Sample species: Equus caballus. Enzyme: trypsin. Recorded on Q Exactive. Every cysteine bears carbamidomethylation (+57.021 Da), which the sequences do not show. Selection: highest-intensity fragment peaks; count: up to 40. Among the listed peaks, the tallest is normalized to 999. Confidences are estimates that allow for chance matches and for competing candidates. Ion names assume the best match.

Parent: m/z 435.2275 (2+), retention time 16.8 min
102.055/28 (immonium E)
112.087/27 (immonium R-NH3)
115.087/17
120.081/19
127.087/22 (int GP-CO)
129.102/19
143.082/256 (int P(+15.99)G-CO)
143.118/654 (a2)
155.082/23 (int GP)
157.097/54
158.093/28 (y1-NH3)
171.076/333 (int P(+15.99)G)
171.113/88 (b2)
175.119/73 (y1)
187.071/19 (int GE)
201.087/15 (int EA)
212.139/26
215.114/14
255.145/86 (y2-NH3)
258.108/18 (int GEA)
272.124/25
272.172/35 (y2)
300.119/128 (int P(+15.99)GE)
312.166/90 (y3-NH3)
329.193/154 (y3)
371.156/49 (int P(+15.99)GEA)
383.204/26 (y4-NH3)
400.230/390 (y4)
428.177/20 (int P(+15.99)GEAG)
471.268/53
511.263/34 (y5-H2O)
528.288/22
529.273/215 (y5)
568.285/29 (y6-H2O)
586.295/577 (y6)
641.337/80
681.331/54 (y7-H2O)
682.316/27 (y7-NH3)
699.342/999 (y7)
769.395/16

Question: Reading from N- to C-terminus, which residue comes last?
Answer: Arginine [R].

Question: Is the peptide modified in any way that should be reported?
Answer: Yes. Modification list: oxidation on P3.

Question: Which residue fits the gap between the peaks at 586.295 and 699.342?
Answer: gap=113.047; residue=proline (P) with oxidation; residue mass=113.048

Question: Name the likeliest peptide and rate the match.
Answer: GLP(+15.99)GEAGPR 90%

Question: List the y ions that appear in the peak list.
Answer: y1, y2, y3, y4, y5, y6 and y7.

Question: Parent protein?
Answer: Collagen type XI alpha 1 chain (COL11A1, A0A5F5PZG0), residues 655 to 663.